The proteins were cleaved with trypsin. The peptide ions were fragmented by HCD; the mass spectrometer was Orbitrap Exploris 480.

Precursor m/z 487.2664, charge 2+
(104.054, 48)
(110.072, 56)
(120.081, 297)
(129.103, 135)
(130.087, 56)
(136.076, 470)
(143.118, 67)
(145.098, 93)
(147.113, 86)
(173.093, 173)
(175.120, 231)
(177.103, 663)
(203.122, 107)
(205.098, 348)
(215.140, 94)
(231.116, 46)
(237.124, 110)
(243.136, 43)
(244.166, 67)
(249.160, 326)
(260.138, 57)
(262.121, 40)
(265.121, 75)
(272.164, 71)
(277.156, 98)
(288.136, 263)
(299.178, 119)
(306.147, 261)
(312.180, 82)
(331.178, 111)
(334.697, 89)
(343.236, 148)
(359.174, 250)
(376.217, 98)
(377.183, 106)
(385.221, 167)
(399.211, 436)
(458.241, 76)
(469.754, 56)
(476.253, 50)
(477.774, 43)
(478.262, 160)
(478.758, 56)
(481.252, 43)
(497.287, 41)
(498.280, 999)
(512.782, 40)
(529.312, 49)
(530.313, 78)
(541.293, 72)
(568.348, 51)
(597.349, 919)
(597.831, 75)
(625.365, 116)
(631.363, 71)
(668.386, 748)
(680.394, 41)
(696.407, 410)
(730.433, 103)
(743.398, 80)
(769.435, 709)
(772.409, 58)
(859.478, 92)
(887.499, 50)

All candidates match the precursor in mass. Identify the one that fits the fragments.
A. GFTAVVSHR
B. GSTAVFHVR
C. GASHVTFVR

(A)

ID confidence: confident
Marked peaks: y1 +R at 175.120, y2 +H at 312.180, y3 +S at 399.211, y4 +V at 498.280, y5 +V at 597.349, y5^2+ at 299.178, y6 +A at 668.386, y6^2+ at 334.697, y7 +T at 769.435, y7^2+ at 385.221, b2 +GF at 205.098, b3 +T at 306.147, b4 +A at 377.183, b5 +V at 476.253, y4-17 at 481.252, y7-18^2+ at 376.217, b3-18 at 288.136, b4-18 at 359.174, b5-18 at 458.241, a2 at 177.103, precursor-18^2+ at 478.262, precursor-17^2+ at 478.758, internal-TA-28 at 145.098, internal-TA at 173.093, internal-TAV at 272.164, imm H at 110.072, imm F at 120.081